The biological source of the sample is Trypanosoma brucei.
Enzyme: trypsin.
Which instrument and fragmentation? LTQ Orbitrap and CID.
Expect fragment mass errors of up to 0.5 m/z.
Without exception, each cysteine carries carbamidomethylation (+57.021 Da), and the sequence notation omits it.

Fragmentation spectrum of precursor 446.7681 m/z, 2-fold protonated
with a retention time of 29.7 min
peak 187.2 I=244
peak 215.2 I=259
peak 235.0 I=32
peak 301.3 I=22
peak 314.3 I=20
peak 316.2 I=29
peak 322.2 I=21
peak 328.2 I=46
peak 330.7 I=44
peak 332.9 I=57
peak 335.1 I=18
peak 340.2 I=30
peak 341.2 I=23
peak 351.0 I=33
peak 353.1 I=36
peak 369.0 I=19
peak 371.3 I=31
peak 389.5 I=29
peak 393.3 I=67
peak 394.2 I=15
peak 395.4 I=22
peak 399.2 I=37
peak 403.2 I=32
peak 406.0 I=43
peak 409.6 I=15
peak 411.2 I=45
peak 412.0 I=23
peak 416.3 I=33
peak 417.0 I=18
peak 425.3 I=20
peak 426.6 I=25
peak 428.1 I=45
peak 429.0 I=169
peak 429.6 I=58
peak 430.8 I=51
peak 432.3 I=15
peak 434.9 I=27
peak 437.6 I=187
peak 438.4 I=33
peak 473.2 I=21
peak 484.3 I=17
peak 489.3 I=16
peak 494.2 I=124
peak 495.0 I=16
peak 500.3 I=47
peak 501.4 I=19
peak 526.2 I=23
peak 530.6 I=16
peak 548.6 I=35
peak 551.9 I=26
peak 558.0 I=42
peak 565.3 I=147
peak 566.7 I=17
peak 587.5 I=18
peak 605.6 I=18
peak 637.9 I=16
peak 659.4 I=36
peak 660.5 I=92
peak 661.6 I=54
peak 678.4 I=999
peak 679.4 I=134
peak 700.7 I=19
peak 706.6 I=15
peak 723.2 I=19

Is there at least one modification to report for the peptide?
No.

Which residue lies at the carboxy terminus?
Arginine [R].

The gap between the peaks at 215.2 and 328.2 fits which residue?
The residue mass of leucine or isoleucine (L/I) is 113.1, which matches the gap of 113.0.

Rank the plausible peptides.
TILATAFR - high

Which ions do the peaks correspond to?
678.4: y6, 215.2: b2, 187.2: a2, 437.6: parent-H2O²⁺, 565.3: y5, 679.4: y6 isotope, 494.2: y4, 660.5: y6-H2O, 393.3: y3, 500.3: b5, 328.2: b3, 322.2: y2, 501.4: b5 isotope, 394.2: y3 isotope

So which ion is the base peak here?
m/z 678.4 is due to y6, that is, the last 6 residues (LATAFR), charge 1+.

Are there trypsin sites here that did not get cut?
No missed sites.

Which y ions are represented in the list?
y2, y3, y4, y5 and y6.

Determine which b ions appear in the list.
b2, b3 and b5.